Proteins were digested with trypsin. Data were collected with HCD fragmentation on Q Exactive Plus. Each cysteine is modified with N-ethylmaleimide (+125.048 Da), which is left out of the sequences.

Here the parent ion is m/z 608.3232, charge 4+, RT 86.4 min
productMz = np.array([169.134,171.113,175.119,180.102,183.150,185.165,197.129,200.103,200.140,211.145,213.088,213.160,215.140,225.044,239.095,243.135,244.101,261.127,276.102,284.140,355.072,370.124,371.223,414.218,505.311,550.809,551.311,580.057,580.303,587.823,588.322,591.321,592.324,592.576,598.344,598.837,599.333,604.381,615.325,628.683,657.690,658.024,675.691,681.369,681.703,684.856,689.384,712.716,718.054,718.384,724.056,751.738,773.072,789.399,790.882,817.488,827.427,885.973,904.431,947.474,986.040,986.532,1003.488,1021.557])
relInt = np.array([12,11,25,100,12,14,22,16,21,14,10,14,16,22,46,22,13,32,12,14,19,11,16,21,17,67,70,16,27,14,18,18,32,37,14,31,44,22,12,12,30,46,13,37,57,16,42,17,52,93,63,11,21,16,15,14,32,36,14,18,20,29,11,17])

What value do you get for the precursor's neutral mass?
Multiplying (m/z − 1.00728) by 4 gives a neutral mass of 2429.264 Da.

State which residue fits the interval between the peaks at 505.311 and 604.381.
The interval measures 99.070 and matches valine (V), residue mass 99.068.

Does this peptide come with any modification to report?
Yes, the peptide has oxidation on M2.

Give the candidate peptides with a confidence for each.
  LM(ox)QASIFVRPHETYHVTTRK: confident

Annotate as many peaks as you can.
mz,ion
505.31,y4
604.38,y5
371.22,y6++
684.86,y11++
885.97,y14++
628.68,y15+++
986.04,y16++
657.69,y16+++
1021.56,y17++
681.37,y17+++
724.06,y18+++
773.07,y19+++
580.06,y19++++
261.13,b2
197.13,b2-CH4SO
789.40,b7-H2O
592.32,precursor-CH4SO++++
580.30,y19++++ M+1
592.58,precursor-CH4SO++++ M+1
658.02,y16+++ M+1
681.70,y17+++ M+1